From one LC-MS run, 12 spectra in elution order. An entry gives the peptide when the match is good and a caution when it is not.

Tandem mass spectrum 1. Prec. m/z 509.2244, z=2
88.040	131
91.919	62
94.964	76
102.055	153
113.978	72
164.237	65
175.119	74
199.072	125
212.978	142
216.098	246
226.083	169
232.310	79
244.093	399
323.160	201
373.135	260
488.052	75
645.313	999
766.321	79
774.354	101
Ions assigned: 175.119 [y1 +R], 645.313 [y7], 323.160 [y7++], 774.354 [y8 +E], 244.093 [b3 +GGE], 373.135 [b4 +E], 226.083 [b3-H2O], 216.098 [a3], 102.055 [immonium E]
Proposed peptide: GGEEPAGGGMR
Confidence in the match: high
Modifications: none
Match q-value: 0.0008
From protein: Meiotic recombination protein SPO11 (SPO11, E1BMM6)
Organism: Bos taurus
Order taken from the database: G1-E3, P5-M10

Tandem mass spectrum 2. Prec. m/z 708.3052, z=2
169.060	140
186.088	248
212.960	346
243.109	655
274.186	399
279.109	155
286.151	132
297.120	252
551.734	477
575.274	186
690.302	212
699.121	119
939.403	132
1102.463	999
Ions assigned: 274.186 [y2 +VR], 575.274 [y5 +GED], 690.302 [y6 +D], 1102.463 [y10], 551.734 [y10++], 186.088 [b2 +GQ], 243.109 [b3 +G], 169.060 [b2-NH3], 297.120 [b4-NH3]
Proposed peptide: GQGAPAEDDGEDVR
Confidence in the match: high
Modifications: none
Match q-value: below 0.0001
From protein: Myosin light chain kinase, smooth muscle (MYLK, A0AAA9SPU5)
Organism: Bos taurus
Order taken from the database: G1-Q2, P5-D8, G10-D12, V13-R14

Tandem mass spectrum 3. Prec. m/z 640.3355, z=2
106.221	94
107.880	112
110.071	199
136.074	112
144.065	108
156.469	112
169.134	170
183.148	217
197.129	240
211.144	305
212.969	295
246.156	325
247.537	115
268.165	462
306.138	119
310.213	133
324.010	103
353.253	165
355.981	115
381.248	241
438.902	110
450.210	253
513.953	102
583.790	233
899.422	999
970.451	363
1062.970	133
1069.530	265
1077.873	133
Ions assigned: 246.156 [y2 +AR], 899.422 [y9], 450.210 [y9++], 970.451 [y10 +A], 1069.530 [y11 +V], 583.790 [y12++ +P], 211.144 [b2 +LP], 310.213 [b3 +V], 381.248 [b4 +A], 183.148 [a2], 353.253 [a4], 169.134 [int(PV-CO)], 197.129 [int(PV)], 268.165 [int(PVA)]
Proposed peptide: LPVAPSGPAEDAR
Confidence in the match: high
Modifications: none
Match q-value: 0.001
From protein: Poly [ADP-ribose] polymerase (PARP4, A0AAA9SNH8)
Organism: Bos taurus
Order taken from the database: P5-D11, A12-R13

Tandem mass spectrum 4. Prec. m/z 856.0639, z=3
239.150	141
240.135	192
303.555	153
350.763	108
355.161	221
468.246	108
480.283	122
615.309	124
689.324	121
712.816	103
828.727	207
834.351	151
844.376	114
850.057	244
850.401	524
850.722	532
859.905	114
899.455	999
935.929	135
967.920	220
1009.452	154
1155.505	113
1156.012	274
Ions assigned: 689.324 [y6], 899.455 [y8 +PI], 967.920 [y17++], 1155.505 [y20++ +DIF], 850.401 [b7], 712.816 [b12++], 834.351 [b14++ +NE], 239.150 [b2-H2O], 240.135 [b2-NH3], 355.161 [b3-NH3], 468.246 [b4-NH3], 615.309 [b5-NH3], 850.057 [parent-H2O+++], 1156.012 [y20++ iso1]
Proposed peptide: QKDIFAM(+15.99)DDKSENEPIENEAAR
Confidence in the match: high
Modifications: oxidation on M7
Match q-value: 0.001
Order taken from the database: Q1-K2, D3-F5, A6-M7, D8-E12, N13-E14, P15-I16, E17-R22

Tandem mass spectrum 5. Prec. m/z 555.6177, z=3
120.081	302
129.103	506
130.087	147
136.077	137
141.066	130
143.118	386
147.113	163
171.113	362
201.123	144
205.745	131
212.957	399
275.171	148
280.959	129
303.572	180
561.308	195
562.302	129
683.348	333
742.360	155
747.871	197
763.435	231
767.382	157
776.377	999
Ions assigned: 147.113 [y1 +K], 275.171 [y3 +AG], 763.435 [y7], 683.348 [y12++], 747.871 [y13++ +E], 776.377 [y14++ +G], 171.113 [b2 +LG], 129.103 [y1-H2O], 130.087 [y1-NH3], 767.382 [y14-H2O++], 143.118 [a2], 120.081 [immonium F]
Proposed peptide: LGETDEEKLFVEAGK
Confidence in the match: high
Modifications: none
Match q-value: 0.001
From protein: Small ribosomal subunit protein mS23 (MRPS23, Q2NL27)
Organism: Bos taurus
Order taken from the database: T4-K8, L9-E12, A13-G14

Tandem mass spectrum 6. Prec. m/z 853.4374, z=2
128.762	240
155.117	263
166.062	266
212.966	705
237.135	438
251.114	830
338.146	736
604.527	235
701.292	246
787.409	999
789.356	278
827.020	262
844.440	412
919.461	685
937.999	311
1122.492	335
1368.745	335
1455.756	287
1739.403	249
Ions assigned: 787.409 [y7], 1368.745 [y13], 1455.756 [y14 +S], 251.114 [b2 +(+42.01)-AH], 338.146 [b3 +S], 919.461 [b9], 789.356 [b8-NH3], 844.440 [parent-H2O++]
Proposed peptide: (+42.01)-AHSPVQSGLPGMQNLK
Confidence in the match: low

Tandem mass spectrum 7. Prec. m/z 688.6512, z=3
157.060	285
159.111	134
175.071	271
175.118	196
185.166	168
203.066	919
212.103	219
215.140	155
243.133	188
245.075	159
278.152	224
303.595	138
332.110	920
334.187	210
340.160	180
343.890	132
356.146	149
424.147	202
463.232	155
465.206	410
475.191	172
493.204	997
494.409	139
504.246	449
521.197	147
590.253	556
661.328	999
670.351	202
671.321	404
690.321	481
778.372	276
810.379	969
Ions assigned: 278.152 [y2 +MK], 504.246 [y4 +PE], 690.321 [y5 +W], 810.379 [y13++], 203.066 [b2 +SD], 332.110 [b3 +E], 175.071 [a2], 340.160 [int(PNQ)]
Proposed peptide: SDELPNQLSM(+15.99)KDWPEMK
Confidence in the match: high
Modifications: oxidation on M10
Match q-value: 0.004
Order taken from the database: S1-D2, P5-D12, P14-E15, M16-K17

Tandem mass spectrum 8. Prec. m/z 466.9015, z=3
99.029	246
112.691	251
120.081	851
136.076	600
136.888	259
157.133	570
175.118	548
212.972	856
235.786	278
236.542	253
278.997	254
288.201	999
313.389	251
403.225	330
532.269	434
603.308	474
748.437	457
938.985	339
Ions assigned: 175.118 [y1 +R], 288.201 [y2 +L], 403.225 [y3 +D], 532.269 [y4 +E], 603.308 [y5 +A], 120.081 [immonium F], 136.076 [immonium Y]
Proposed peptide: AFYSDVLAEDLR
Confidence in the match: high
Modifications: none
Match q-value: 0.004
From protein: Solute carrier family 12 member 3 (SLC12A3, F1MD59)
Organism: Bos taurus
Order taken from the database: A1-L7

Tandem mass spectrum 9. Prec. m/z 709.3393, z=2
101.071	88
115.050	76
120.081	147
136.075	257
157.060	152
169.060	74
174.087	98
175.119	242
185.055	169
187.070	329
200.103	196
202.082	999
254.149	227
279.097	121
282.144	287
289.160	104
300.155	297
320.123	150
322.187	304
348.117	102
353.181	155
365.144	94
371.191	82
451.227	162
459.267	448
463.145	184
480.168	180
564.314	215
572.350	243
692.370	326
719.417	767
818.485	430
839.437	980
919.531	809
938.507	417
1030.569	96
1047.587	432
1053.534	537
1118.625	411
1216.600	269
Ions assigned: 175.119 [y1 +R], 322.187 [y2 +F], 451.227 [y3 +E], 564.314 [y4 +L], 692.370 [y5 +Q], 839.437 [y6 +F], 938.507 [y7 +V], 1053.534 [y8 +D], 1216.600 [y9 +Y], 202.082 [b2 +SN], 365.144 [b3 +Y], 480.168 [b4 +D], 185.055 [b2-NH3], 348.117 [b3-NH3], 463.145 [b4-NH3], 174.087 [a2], 279.097 [int(YD)], 101.071 [immonium Q], 120.081 [immonium F], 136.075 [immonium Y]
Proposed peptide: SNYDVFQLEFR
Confidence in the match: very high
Modifications: none
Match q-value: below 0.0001
From protein: Fascin (FSCN1, Q3MHK9)
Organism: Bos taurus
Order taken from the database: S1-N2
Probable second peptide in the scan: EGIAQTVFLGLNR, charge 2, m/z 709.39; its peaks: 187.070 [b2], 289.160 [y2], 300.155 [b3], 371.191 [b4], 459.267 [y4], 572.350 [y5], 719.417 [y6], 818.485 [y7], 919.531 [y8], 1047.587 [y9], 1118.625 [y10]

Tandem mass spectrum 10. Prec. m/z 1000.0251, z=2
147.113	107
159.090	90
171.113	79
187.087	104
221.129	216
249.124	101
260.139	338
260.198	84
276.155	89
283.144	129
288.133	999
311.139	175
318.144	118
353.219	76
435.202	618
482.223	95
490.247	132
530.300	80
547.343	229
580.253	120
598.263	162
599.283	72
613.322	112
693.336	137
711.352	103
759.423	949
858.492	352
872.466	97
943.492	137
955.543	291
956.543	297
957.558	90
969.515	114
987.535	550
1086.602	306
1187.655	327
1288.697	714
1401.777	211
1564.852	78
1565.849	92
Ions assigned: 147.113 [y1 +K], 260.198 [y2 +L], 547.343 [y5 +SSI], 759.423 [y7 +PD], 858.492 [y8 +V], 987.535 [y9 +E], 1086.602 [y10 +V], 1187.655 [y11 +T], 1288.697 [y12 +T], 1401.777 [y13 +I], 1564.852 [y14 +Y], 288.133 [b2 +TW], 435.202 [b3 +F], 598.263 [b4 +Y], 711.352 [b5 +I], 969.515 [y9-H2O], 580.253 [b4-H2O], 693.336 [b5-H2O], 260.139 [a2], 283.144 [int(FY-CO)], 311.139 [int(FY)], 613.322 [int(PDSSIL)], 159.090 [immonium W], 1565.849 [y14 iso1]
Proposed peptide: TWFYITTVEVPDSSILK
Confidence in the match: very high
Modifications: none
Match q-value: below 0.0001
From protein: DENN domain containing 10 (DENND10, A0ABI0NIS7)
Organism: Bos taurus
Order taken from the database: T1-W2, P11-D12, S13-I15

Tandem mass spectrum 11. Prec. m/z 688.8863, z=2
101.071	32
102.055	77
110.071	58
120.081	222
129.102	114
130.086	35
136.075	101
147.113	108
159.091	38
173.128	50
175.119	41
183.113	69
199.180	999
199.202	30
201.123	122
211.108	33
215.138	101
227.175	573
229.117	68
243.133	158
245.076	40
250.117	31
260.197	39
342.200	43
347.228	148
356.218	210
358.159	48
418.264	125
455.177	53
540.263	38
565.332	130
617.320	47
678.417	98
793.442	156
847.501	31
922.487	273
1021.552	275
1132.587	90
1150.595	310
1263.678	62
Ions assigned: 147.113 [y1 +K], 260.197 [y2 +L], 347.228 [y3 +S], 418.264 [y4 +A], 565.332 [y5 +F], 678.417 [y6 +L], 793.442 [y7 +D], 922.487 [y8 +E], 1021.552 [y9 +V], 1150.595 [y10 +E], 1263.678 [y11 +L], 227.175 [b2 +IL], 356.218 [b3 +E], 129.102 [y1-H2O], 130.086 [y1-NH3], 1132.587 [y10-H2O], 199.180 [a2], 173.128 [int(SL-CO)], 183.113 [int(SL-H2O)], 201.123 [int(SL)], 211.108 [int(EV-H2O)], 215.138 [int(LE-CO)], 229.117 [int(EV)], 243.133 [int(LE)], 245.076 [int(ED)], 342.200 [int(LEV)], 358.159 [int(EVE)], 102.055 [immonium E], 120.081 [immonium F]
Proposed peptide: ILEVEDLFASLK
Confidence in the match: very high
Modifications: none
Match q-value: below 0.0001
From protein: Protein PALS1 (PALS1, A0A3Q1LY00)
Organism: Bos taurus
Order taken from the database: none

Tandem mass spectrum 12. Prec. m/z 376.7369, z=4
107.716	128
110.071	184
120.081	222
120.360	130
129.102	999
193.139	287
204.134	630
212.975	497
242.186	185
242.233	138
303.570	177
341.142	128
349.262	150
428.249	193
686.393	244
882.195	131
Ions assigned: 204.134 [y2 +GK], 242.186 [b2 +KI], 129.102 [y1-H2O], 428.249 [y4-H2O], 110.071 [immonium H]
Proposed peptide: KIPGIHVLSLEIGK
Confidence in the match: low

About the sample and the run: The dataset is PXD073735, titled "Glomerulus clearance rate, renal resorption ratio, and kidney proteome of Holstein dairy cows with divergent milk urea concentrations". Source organism: Bos taurus. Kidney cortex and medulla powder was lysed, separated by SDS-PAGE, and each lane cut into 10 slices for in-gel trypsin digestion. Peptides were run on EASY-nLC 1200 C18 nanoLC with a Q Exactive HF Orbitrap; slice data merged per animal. Experimental condition: strain: German Holstein; material: kidney cortex and medulla; medium: total mixed ration, 15% crude protein. Peptides were generated by digestion with trypsin. Note that the instrument was Q Exactive HF.